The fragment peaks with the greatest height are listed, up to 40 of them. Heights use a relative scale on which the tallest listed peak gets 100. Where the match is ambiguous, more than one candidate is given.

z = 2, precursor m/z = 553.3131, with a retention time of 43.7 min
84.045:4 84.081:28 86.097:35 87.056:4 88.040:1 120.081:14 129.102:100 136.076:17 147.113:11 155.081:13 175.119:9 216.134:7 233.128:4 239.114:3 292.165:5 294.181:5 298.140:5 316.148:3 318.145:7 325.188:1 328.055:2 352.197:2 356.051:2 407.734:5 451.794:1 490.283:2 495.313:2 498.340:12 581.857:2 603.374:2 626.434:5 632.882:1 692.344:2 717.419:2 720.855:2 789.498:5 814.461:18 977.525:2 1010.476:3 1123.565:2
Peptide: KYPNLMALR (prob. 99%)
Elemental formula: C50H84N14O12S | Calculated monoisotopic mass: 1104.6114 Da | Error: +0.2 ppm | Matched intensity: 36% | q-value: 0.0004 | Source protein: Zinc finger protein 646 (Zfp646, Q6NV66) | Measured neutral mass: 1104.612 Da | Residues the ladder does not order: P3-L5, M6-L8
Assignments:
m/z 86.097: imm(L/I)
m/z 84.081: imm(K-NH3)
m/z 814.461: y7+
m/z 136.076: imm(Y)
m/z 175.119: y1+
m/z 407.734: y7++
m/z 292.165: b2+
m/z 87.056: imm(N)
m/z 977.525: y8+
m/z 490.283: y4+
m/z 325.188: internal PNL

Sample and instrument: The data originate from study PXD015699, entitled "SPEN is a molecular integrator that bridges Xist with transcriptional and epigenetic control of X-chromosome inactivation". The biological source of the sample is Mus musculus. The sample: material: nuclear extract; extract: GFP-trap immunoprecipitate. The digest was prepared with trypsin. Run on Q Exactive HF-X, fragmented with HCD.